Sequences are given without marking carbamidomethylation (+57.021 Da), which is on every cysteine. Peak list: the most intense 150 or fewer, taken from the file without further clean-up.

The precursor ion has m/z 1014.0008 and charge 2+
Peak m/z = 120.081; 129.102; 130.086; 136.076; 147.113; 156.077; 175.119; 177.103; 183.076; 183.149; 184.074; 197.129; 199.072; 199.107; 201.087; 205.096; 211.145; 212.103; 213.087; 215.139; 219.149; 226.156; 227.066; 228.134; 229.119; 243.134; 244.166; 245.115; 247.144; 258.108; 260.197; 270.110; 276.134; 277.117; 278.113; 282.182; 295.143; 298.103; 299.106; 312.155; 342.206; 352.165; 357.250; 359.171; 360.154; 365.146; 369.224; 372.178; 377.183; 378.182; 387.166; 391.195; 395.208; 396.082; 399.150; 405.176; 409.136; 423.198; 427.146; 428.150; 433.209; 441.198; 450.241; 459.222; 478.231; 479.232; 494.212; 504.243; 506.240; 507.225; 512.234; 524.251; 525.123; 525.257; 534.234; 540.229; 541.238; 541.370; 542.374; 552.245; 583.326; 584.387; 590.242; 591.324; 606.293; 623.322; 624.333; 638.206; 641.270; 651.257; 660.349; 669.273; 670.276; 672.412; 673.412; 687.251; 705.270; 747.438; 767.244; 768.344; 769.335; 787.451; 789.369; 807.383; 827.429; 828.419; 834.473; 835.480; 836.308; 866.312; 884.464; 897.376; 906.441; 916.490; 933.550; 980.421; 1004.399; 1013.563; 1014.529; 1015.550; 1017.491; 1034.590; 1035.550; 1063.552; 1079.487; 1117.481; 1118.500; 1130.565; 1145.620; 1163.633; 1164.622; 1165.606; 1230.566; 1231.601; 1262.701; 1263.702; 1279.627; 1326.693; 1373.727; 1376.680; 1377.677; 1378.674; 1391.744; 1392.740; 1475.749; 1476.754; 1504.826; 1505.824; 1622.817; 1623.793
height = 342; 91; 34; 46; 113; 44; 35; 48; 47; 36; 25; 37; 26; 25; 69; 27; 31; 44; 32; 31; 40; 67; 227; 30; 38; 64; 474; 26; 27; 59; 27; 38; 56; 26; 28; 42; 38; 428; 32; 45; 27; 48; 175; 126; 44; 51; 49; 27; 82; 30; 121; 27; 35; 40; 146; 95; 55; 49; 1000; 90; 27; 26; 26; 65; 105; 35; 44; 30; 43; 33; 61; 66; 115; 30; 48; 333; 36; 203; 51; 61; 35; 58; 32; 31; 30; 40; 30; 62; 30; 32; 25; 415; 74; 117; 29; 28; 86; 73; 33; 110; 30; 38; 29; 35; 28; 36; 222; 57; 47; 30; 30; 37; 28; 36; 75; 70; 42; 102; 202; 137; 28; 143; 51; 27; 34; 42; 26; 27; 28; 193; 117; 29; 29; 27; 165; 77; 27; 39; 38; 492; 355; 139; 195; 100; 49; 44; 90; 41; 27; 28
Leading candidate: EAGFFVPDTFEDMPALLK - almost certain
Precursor neutral mass: 2025.987 Da | Stretches of unproven order: E1-A2, D8-T9, E11-D12, P14-L16
Ion assignments: 120.081 [imm F] | 129.102 [y(1)-H2O] | 130.086 [y(1)-NH3] | 147.113 [y(1)] | 183.076 [b(2)-H2O] | 201.087 [b(2)] | 258.108 [b(3)] | 260.197 [y(2)] | 276.134 [AGF internal] | 282.182 [PAL internal] | 312.155 [VPD internal] | 352.165 [GFF internal] | 377.183 [a(4)] | 387.166 [b(4)-H2O] | 405.176 [b(4)] | 459.222 [FVPD internal] | 524.251 [a(5)] | 525.257 [a(5) M+1] | 534.234 [b(5)-H2O] | 541.370 [y(5)] | 542.374 [y(5) M+1] | 552.245 [b(5)] | 590.242 [PDTFE internal] | 672.412 [y(6)] | 673.412 [y(6) M+1] | 705.270 [PDTFED internal] | 916.490 [y(8)] | 1063.552 [y(9)] | 1279.627 [y(11)] | 1376.680 [y(12)] | 1377.677 [y(12) M+1] | 1378.674 [y(12) M+2] | 1475.749 [y(13)] | 1476.754 [y(13) M+1] | 1622.817 [y(14)]

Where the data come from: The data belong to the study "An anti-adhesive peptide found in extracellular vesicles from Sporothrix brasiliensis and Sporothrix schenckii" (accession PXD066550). Biological source: Sporothrix sp. Proteins were cut into peptides with trypsin. Instrument: Orbitrap Exploris 480, HCD.